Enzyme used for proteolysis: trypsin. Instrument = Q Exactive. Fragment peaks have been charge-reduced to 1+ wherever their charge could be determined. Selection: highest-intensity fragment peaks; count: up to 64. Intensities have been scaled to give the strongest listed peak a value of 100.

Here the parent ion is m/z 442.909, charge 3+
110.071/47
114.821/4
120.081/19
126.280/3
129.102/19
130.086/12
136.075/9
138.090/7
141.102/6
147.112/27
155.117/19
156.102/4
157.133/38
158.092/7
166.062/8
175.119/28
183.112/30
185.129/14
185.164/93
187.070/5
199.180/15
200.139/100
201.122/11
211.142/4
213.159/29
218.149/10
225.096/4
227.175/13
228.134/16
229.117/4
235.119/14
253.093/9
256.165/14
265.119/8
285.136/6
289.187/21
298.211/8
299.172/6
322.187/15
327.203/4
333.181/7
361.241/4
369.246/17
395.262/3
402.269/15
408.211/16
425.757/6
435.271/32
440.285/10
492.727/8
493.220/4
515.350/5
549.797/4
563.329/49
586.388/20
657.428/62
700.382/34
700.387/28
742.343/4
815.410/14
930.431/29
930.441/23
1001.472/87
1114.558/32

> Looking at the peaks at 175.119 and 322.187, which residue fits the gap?
Taking the difference yields 147.068, in agreement with phenylalanine (F), residue mass 147.068.

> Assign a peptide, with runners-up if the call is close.
- VLLADDHQLFR (prob. 99%)

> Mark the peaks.
a2 (185.164), y8 (1001.472), y4 (563.329), imm. H (110.071), internal LA-CO (157.133), y9 (1114.558), y3 (435.271), b2 (213.159), y1 (175.119), y5 (700.387), y7 (930.441), imm. F (120.081), y6²⁺ (408.211), internal LL-CO (199.180), y2 (322.187), internal LA (185.129), y6 (815.410), internal LL (227.175), internal DH (253.093), internal LLA (298.211), y8-NH3²⁺ (492.727), y1-NH3 (158.092), internal AD (187.070), internal DH-CO (225.096)

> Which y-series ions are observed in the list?
y1, y2, y3, y4, y5, y6, y7, y8 and y9.

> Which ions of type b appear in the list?
b2.